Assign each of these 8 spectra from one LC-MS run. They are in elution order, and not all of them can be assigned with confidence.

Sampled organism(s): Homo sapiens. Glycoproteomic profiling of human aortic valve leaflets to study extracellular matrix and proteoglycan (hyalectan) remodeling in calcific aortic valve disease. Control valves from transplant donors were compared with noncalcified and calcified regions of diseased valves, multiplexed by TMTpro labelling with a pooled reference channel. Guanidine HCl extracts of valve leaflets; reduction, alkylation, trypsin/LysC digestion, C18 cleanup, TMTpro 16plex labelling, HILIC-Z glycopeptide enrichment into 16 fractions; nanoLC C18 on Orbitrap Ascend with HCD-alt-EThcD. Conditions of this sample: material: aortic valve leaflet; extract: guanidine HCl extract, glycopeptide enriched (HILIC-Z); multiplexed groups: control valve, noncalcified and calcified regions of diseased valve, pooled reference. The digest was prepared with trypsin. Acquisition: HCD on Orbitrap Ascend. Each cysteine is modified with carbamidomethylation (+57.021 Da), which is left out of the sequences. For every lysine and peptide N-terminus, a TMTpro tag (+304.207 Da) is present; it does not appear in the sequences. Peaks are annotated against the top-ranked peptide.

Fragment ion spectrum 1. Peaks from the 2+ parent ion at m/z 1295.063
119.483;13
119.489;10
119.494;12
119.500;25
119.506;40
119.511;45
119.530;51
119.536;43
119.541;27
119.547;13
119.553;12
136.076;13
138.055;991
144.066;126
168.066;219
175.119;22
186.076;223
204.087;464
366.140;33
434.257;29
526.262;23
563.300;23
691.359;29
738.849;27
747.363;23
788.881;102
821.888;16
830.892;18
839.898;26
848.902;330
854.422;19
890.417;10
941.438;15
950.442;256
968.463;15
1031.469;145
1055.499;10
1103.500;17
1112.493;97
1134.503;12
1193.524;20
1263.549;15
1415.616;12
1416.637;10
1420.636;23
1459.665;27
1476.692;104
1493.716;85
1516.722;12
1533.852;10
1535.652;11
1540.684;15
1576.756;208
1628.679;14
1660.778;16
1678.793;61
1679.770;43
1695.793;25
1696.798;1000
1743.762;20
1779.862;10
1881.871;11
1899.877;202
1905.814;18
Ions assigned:
136.076 imm. Y
138.055 HexNAc fragment
144.066 HexNAc fragment
168.066 HexNAc-2H2O
175.119 y1
186.076 HexNAc-H2O
204.087 HexNAc
366.140 HexHexNAc
434.257 b1
526.262 y4
563.300 b2
691.359 b3
747.363 Y0²⁺
848.902 Y1²⁺
854.422 b4
968.463 b5
1031.469 Y3²⁺
1055.499 b6
1112.493 Y4²⁺
1193.524 Y5²⁺
1493.716 Y0
1696.798 Y1
1899.877 Y2
Peptide candidates:
* EEQYN[Glycan:HexNAc3Hex3]STYR (0.90)
PTMs: an N-glycan of composition HexNAc3Hex3 on N5
Molecular formula: C100[13C]7H166N18[15N]2O53
Cleavages seen: 7 of 8

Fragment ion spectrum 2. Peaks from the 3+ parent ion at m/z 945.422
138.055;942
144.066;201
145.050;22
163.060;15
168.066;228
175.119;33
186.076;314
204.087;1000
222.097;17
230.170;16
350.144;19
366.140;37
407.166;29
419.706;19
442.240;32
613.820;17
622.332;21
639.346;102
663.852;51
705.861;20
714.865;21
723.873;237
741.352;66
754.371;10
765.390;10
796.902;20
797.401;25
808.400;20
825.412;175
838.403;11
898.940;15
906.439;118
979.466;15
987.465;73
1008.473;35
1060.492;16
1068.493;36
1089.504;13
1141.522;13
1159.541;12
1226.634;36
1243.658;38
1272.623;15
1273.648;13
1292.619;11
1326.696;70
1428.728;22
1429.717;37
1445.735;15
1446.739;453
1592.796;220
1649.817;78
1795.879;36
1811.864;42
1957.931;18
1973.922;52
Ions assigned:
138.055 HexNAc fragment
144.066 HexNAc fragment
168.066 HexNAc-2H2O
175.119 y1
186.076 HexNAc-H2O
204.087 HexNAc
366.140 HexHexNAc
622.332 y5-NH3
639.346 y5
723.873 Y1²⁺
754.371 y6
796.902 Y1+Fuc²⁺
797.401 Y1+Fuc²⁺ isotope
825.412 Y2²⁺
906.439 Y3²⁺
987.465 Y4²⁺
1068.493 Y5²⁺
1243.658 Y0
1446.739 Y1
1592.796 Y1+Fuc
1649.817 Y2
1795.879 Y2+Fuc
1811.864 Y3
1973.922 Y4
Peptide candidates:
* ANDTSYIR with an N-glycan of about 1591 Da, composition not settled (0.90)

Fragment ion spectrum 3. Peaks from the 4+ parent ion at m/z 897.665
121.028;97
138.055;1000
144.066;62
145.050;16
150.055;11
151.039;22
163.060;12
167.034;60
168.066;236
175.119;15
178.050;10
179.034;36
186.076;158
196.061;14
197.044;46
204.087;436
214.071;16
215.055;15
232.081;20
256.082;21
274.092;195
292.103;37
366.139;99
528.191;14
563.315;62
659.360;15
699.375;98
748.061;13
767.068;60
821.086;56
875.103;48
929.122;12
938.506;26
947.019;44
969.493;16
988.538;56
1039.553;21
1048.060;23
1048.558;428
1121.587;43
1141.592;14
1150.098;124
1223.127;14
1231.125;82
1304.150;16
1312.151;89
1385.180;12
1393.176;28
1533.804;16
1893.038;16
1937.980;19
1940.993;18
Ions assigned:
138.055 HexNAc fragment
144.066 HexNAc fragment
168.066 HexNAc-2H2O
175.119 y1
186.076 HexNAc-H2O
204.087 HexNAc
274.092 NeuAc-H2O
292.103 NeuAc
366.139 HexHexNAc
528.191 Hex2HexNAc
563.315 y5
699.375 Y1³⁺
748.061 Y1+Fuc³⁺
767.068 Y2³⁺
821.086 Y3³⁺
875.103 Y4³⁺
929.122 Y5³⁺
947.019 Y0²⁺
1048.558 Y1²⁺
1121.587 Y1+Fuc²⁺
1150.098 Y2²⁺
1223.127 Y2+Fuc²⁺
1231.125 Y3²⁺
1312.151 Y4²⁺
1393.176 Y5²⁺
1893.038 Y0
Peptide candidates:
* YKN[Glycan:HexNAc3Hex4Fuc1NeuAc1]NSDISSTR (0.90)
PTMs: an N-glycan of composition HexNAc3Hex4Fuc1NeuAc1 on N3
Molecular formula: C133[13C]14H241N23[15N]4O74
Cleavages seen: 2 of 10
Protein match: Immunoglobulin heavy constant mu (IGHM, P01871)
Organism: Homo sapiens

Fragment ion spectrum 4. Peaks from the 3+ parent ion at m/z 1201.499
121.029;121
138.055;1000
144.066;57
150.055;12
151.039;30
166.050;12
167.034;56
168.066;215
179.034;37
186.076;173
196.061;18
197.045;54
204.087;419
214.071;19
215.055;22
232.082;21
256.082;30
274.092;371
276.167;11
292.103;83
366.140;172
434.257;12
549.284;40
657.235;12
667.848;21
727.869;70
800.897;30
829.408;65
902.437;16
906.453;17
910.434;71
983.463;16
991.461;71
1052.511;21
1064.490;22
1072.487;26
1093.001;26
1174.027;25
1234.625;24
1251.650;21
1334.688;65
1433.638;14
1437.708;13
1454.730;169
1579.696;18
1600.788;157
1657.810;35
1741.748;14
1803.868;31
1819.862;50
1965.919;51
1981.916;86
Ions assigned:
138.055 HexNAc fragment
144.066 HexNAc fragment
168.066 HexNAc-2H2O
186.076 HexNAc-H2O
204.087 HexNAc
274.092 NeuAc-H2O
276.167 y2
292.103 NeuAc
366.140 HexHexNAc
434.257 b1
549.284 b2
657.235 HexHexNAcNeuAc
727.869 Y1²⁺
800.897 Y1+Fuc²⁺
829.408 Y2²⁺
902.437 Y2+Fuc²⁺
910.434 Y3²⁺
991.461 Y4²⁺
1072.487 Y5²⁺
1251.650 Y0
1454.730 Y1
1600.788 Y1+Fuc
1657.810 Y2
1803.868 Y2+Fuc
1819.862 Y3
1981.916 Y4
Peptide candidates:
* EDALN[Glycan:HexNAc4Hex5Fuc1NeuAc2]ETR (0.90)
PTMs: an N-glycan of composition HexNAc4Hex5Fuc1NeuAc2 on N5
Molecular formula: C135[13C]7H233N19[15N]2O85
Cleavages seen: 3 of 7
Protein match: Clusterin (CLU, P10909)
Organism: Homo sapiens

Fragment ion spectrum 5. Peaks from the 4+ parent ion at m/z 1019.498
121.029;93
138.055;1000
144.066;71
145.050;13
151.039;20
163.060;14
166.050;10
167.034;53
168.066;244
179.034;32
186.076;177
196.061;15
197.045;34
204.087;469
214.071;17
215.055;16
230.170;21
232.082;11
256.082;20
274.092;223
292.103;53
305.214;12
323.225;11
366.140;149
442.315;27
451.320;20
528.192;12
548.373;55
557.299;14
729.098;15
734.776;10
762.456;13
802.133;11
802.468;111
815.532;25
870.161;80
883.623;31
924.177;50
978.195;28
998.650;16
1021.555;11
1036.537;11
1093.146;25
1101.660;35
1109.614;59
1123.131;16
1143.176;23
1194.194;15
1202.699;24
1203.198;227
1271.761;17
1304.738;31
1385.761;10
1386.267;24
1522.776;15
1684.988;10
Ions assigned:
138.055 HexNAc fragment
144.066 HexNAc fragment
168.066 HexNAc-2H2O
186.076 HexNAc-H2O
204.087 HexNAc
274.092 NeuAc-H2O
292.103 NeuAc
305.214 tag ion
366.140 HexHexNAc
442.315 y2²⁺
451.320 y1
528.192 Hex2HexNAc
734.776 Y0³⁺
802.468 Y1³⁺
870.161 Y2³⁺
883.623 y2
924.177 Y3³⁺
978.195 Y4³⁺
998.650 y3
1101.660 Y0²⁺
1203.198 Y1²⁺
1271.761 y5
1304.738 Y2²⁺
1385.761 Y3²⁺
1386.267 Y3²⁺ isotope
1684.988 y9
Peptide candidates:
* N[Glycan:HexNAc3Hex6NeuAc1]VTAQICIDKK (0.90)
PTMs: an N-glycan of composition HexNAc3Hex6NeuAc1 on N1
Molecular formula: C149[13C]21H287N23[15N]6O80S
Cleavages seen: 5 of 10
Protein match: Collagen alpha-1(VI) chain (COL6A1, P12109)
Organism: Homo sapiens

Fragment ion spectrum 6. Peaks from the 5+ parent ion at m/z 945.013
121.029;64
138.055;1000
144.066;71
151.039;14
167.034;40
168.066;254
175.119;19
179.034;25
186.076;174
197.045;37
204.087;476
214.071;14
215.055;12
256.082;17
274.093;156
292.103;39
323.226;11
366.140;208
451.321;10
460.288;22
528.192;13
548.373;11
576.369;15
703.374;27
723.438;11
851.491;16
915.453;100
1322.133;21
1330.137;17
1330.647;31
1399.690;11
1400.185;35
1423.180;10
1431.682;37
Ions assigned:
138.055 HexNAc fragment
144.066 HexNAc fragment
168.066 HexNAc-2H2O
175.119 y1
186.076 HexNAc-H2O
204.087 HexNAc
366.140 HexHexNAc
460.288 y4
528.192 Hex2HexNAc
548.373 a3
576.369 b3
703.374 y6
723.438 b4
851.491 b5
915.453 y8
1330.137 Y0²⁺
1330.647 Y0²⁺ isotope
1431.682 Y1²⁺
Peptide candidates:
* GLTFQQNASSM[Oxidation]CVPDQDTAIR plus an N-glycan near 2061 Da; its composition is open, taking the precursor as the M+1 isotope peak (0.90)

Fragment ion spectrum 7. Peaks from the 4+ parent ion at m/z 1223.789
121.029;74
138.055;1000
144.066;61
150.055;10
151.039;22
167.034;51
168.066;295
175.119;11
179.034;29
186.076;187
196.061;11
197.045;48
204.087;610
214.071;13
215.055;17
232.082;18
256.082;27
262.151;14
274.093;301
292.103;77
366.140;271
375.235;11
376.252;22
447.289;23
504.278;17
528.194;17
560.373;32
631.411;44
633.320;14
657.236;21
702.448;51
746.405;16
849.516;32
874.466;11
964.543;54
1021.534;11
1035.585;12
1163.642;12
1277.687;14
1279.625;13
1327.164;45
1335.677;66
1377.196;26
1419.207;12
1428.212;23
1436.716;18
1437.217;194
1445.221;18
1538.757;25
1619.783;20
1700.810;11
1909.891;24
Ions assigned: no assignments
Peptide candidates: unassigned

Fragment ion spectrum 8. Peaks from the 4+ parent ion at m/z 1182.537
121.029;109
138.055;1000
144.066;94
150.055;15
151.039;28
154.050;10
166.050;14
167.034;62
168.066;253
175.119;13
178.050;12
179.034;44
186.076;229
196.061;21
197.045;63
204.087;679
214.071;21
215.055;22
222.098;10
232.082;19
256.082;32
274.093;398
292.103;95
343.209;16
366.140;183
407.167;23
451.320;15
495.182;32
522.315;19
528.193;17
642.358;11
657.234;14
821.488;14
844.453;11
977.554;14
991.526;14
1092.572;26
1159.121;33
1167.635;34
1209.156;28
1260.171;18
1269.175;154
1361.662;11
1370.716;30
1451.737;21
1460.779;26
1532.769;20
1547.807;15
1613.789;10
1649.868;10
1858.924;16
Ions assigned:
138.055 HexNAc fragment
144.066 HexNAc fragment
168.066 HexNAc-2H2O
175.119 y1
186.076 HexNAc-H2O
204.087 HexNAc
274.093 NeuAc-H2O
292.103 NeuAc
343.209 y3
366.140 HexHexNAc
528.193 Hex2HexNAc
642.358 y6
657.234 HexHexNAcNeuAc
844.453 y8
991.526 y9
1092.572 y10
1167.635 Y0²⁺
1269.175 Y1²⁺
1370.716 Y2²⁺
1451.737 Y3²⁺
1460.779 y14
1532.769 Y4²⁺
1547.807 y15
1613.789 Y5²⁺
Peptide candidates:
* GPNLTSPASITFTTGLEAPR, glycosylated (about 2393 Da of glycan, composition uncertain) (0.90)